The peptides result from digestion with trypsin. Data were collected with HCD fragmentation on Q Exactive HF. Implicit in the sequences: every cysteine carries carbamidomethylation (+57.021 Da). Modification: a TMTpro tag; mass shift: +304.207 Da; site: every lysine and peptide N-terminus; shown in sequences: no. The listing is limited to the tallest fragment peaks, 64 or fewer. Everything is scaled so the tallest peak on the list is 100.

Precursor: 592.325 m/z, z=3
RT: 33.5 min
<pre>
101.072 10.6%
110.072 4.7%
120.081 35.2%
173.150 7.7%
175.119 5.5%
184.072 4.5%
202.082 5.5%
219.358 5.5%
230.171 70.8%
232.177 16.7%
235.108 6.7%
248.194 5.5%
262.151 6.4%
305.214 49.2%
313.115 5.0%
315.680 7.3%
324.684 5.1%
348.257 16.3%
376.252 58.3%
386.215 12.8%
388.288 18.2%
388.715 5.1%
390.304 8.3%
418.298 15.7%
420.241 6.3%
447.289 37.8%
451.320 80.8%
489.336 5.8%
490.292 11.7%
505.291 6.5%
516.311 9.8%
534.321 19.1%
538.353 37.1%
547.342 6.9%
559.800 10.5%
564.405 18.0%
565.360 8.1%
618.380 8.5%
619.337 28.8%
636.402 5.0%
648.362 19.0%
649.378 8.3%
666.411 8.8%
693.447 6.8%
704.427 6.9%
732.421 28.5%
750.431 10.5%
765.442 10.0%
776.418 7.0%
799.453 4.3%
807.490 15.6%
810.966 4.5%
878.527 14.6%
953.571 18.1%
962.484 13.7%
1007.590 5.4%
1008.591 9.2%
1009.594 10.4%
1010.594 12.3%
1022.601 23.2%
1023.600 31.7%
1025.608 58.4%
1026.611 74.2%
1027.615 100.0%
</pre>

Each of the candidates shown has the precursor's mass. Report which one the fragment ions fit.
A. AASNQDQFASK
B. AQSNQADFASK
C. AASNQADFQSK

Answer: C, AASNQADFQSK. The b and y ions that match come to 7 for A, 3 for B and 9 for C.

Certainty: near certain
Fragment annotation:
  101.072 imm Q
  120.081 imm F
  305.214 whole tag
  348.257 a1
  376.252 b1
  447.289 b2
  451.320 y1
  516.311 b3-H2O
  534.321 b3
  538.353 y2
  648.362 b4
  649.378 y3-NH3
  666.411 y3
  776.418 b5
  962.484 b7